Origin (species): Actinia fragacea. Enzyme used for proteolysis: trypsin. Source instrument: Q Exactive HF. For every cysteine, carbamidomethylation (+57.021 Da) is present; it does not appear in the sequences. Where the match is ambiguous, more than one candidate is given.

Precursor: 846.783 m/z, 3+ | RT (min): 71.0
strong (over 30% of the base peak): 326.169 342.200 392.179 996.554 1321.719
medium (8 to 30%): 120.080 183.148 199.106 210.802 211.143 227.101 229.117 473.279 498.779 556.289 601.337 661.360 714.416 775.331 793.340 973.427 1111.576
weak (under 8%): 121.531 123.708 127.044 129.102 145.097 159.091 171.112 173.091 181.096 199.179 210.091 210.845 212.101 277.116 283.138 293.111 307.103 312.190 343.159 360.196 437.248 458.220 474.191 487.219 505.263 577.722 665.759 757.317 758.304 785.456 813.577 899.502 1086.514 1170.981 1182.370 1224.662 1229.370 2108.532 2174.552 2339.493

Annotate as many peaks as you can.
imm. F (120.08), a2 (145.10), int(LG) (171.11), b2 (173.09), int(PT-H2O) (181.10), int(IP-CO) (183.15), int(PT) (199.11), int(IP) (211.14), int(PN) (212.10), int(LD) (229.12), int(GQP) (283.14), int(PTI) (312.19), int(PLD) (326.17), y3 (360.20), y4 (473.28), y9²⁺ (498.78), y10²⁺ (556.29), y5 (601.34), y12²⁺ (661.36), y6 (714.42), b8-H2O (775.33), y7 (785.46), b8 (793.34), y8 (899.50), b10-H2O (973.43), y9 (996.55), b11-H2O (1086.51), y10 (1111.58), y11 (1224.66), y12 (1321.72)

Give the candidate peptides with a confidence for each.
TAFSSNGQPTIIPLDPNAIQLGQR (99%)

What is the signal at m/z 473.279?
m/z 473.279 corresponds to y4, i.e. the last 4 residues (LGQR), charge 1+.